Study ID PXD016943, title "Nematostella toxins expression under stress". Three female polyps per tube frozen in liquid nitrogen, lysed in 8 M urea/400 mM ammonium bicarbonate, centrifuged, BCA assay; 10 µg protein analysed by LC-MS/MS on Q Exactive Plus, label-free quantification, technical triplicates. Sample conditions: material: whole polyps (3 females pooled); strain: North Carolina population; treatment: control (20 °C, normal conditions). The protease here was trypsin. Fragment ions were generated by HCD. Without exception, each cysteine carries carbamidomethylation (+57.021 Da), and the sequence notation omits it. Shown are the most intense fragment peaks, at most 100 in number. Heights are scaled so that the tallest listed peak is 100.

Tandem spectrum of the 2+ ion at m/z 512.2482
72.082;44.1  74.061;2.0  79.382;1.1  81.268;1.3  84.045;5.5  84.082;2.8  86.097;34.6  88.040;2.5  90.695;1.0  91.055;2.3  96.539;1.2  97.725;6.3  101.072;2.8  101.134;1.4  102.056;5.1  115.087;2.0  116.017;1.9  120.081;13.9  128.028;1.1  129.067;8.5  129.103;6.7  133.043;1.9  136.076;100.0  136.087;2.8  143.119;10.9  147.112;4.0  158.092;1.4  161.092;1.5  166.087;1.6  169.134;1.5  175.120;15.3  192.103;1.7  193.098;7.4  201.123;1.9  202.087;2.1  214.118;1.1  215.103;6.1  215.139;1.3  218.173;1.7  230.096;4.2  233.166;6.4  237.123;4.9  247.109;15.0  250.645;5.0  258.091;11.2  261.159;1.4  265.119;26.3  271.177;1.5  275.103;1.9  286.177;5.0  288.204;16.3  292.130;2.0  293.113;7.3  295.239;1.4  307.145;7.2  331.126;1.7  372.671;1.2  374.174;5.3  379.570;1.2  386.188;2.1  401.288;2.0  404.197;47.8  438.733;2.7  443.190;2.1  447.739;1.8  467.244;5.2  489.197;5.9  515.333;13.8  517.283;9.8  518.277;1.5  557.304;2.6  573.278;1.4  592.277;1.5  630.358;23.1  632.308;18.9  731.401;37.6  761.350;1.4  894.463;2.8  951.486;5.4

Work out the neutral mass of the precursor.
1022.482 Da = 2 × (m/z − 1.00728).

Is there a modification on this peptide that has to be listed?
No.

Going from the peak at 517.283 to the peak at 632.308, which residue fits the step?
Gap: 115.025 | Match: aspartate (D) | Residue mass: 115.027

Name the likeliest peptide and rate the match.
EYVDLPCK
Posterior probability: 99%
Other contenders: none in contention

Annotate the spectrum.
147.11 is y1; 307.15 is y2; 404.20 is y3; 517.28 is y4; 632.31 is y5; 293.11 is b2; 129.10 is y1-H2O; 386.19 is y3-H2O; 275.10 is b2-H2O; 374.17 is b3-H2O; 489.20 is b4-H2O; 102.06 is a1; 265.12 is a2; 215.10 is int(VD); 230.10 is int(PC-CO); 258.09 is int(PC); 72.08 is imm. V; 84.05 is imm. E-H2O; 84.08 is imm. K-NH3; 86.10 is imm. L/I; 88.04 is imm. D; 133.04 is imm. C(cam); 136.08 is imm. Y

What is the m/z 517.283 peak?
Peak m/z 517.283 -> y4: the last 4 residues (LPCK), charge 1+.

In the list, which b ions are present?
b2.